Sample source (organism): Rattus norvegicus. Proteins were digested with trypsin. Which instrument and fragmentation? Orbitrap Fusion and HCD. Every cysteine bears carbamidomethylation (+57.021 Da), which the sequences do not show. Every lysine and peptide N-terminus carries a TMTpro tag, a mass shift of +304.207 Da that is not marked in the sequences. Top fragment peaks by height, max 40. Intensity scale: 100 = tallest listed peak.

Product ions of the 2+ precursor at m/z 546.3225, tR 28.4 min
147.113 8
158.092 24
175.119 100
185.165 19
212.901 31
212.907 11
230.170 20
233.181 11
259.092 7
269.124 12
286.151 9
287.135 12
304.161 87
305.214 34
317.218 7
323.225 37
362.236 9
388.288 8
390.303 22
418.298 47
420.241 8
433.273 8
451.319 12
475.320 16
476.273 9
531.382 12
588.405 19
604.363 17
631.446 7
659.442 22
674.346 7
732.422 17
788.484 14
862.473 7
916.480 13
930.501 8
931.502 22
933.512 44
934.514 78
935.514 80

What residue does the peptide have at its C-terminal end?
Arginine (R)

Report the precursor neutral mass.
The calculation (m/z − 1.00728) × 2 returns 1090.630 Da.

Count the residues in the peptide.
7 amino acid residues.

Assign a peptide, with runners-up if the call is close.
LLGAEER
Confidence: 98%

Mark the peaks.
175.119 → y1
304.161 → y2
418.298 → b1
305.214 → cleaved tag
158.092 → y1-NH3
390.303 → a1
659.442 → b4
588.405 → b3
788.484 → b5
287.135 → y2-NH3
531.382 → b2
286.151 → y2-H2O
631.446 → a4
259.092 → int(EE)
674.346 → y6